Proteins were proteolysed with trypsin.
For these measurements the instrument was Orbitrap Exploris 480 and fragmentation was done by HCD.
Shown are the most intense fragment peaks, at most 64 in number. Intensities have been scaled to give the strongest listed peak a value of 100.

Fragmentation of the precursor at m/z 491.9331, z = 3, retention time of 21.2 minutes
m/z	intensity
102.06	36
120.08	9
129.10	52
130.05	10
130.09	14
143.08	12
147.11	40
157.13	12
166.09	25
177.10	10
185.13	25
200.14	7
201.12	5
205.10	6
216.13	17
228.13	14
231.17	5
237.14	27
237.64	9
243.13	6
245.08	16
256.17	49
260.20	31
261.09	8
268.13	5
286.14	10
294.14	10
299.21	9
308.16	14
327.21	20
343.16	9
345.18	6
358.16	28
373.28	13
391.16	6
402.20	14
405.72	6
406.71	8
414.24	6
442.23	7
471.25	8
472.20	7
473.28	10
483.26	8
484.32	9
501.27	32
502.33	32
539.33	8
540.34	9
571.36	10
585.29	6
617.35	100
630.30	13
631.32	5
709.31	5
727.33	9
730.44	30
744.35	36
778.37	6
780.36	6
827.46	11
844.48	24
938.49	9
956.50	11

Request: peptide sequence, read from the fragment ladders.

Precursor neutral mass is 1472.777 Da (m/z 491.9331, charge state 3+).

y ladder, read from the C-terminal end, beginning with water plus a proton (19.018):
y1 147.11: +128.09 = K
y2 260.20: +113.09 = L/I
y3 373.28: +113.08 = L/I
y5 617.35: +244.07 = a gap that could be D + E, or M(+15.99) + P
y6 730.44: +113.09 = L/I
y7 844.48: +114.04 = N
From the end of the y ladder to the whole peptide (MH+): 629.30 = a stretch of undetermined residues

b series, N-terminal end first, starting from the mass of a proton (1.007):
b2 216.13: +215.12 = a gap that could be K + S
b3 345.18: +129.05 = E
b4 402.20: +57.02 = G
b5 501.27: +99.07 = V
b7 744.35: +243.08 = a gap that could be D + Q, or E + N

Given the precursor mass, the b ion at 501.27 and the y ion at 844.48 break bonds that are 129.04 apart: E

Together the steps give [215.12]EGVENL[244.07]LLK, with each open stretch written as its mass. Mass does not tell L from I, so L stands for either.

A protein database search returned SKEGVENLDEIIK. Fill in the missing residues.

215.12 = SK (calculated 215.127)
244.07 = DE (calculated 244.070)
Total: 1472.772 Da calculated, 1472.777 Da from the precursor.

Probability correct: 99%
What each peak is:
  102.06 imm. E
  129.10 y1-H2O
  130.09 y1-NH3
  147.11 y1
  200.14 NL-CO internal
  216.13 b2
  228.13 NL internal
  243.13 EI internal
  245.08 DE internal
  260.20 y2
  268.13 EGV-H2O internal
  286.14 EGV internal
  343.16 VEN internal
  345.18 b3
  358.16 LDE internal
  373.28 y3
  402.20 b4
  414.24 KEGV internal
  471.25 LDEI internal
  472.20 ENLD internal
  483.26 b5-H2O
  484.32 y4-H2O
  501.27 b5
  617.35 y5
  727.33 b7-NH3
  730.44 y6
  744.35 b7
  827.46 y7-NH3
  844.48 y7
  956.50 y8-NH3